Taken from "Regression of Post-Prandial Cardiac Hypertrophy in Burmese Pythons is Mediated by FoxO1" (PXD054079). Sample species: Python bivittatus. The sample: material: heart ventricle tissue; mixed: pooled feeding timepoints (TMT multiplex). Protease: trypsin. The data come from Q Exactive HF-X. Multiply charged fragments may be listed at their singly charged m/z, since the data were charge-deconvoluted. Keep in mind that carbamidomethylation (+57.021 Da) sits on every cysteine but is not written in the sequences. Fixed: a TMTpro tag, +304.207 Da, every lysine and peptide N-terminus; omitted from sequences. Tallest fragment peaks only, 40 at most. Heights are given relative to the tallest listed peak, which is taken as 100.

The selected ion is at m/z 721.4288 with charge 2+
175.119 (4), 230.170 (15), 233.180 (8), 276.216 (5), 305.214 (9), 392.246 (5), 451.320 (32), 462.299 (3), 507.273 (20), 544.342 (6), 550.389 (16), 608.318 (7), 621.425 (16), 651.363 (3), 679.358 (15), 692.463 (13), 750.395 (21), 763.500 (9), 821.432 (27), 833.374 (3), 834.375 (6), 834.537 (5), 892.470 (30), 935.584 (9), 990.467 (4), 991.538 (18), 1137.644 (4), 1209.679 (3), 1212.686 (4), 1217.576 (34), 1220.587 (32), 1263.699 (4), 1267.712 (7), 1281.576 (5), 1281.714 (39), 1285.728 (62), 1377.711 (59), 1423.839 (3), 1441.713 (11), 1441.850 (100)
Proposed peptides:
#1 SDTAAAAVK [0.99]
PTMs: only the fixed ones
Formula: C50[13C]14H110N12[15N]4O20
Monoisotopic mass: 1440.8433 Da
Precursor error: -0.2 ppm
Explained intensity: 52%
From protein: E1 ubiquitin-activating enzyme (UBA1, A0A9F5IFX0)
Protein's organism: Python bivittatus
Fragment matches: 305.214: tag ion | 392.246: b1 | 451.320: y1 | 507.273: b2 | 550.389: y2 | 608.318: b3 | 621.425: y3 | 651.363: a4 | 679.358: b4 | 692.463: y4 | 750.395: b5 | 763.500: y5 | 821.432: b6 | 834.537: y6 | 892.470: b7 | 935.584: y7 | 991.538: b8 | 1441.850: parent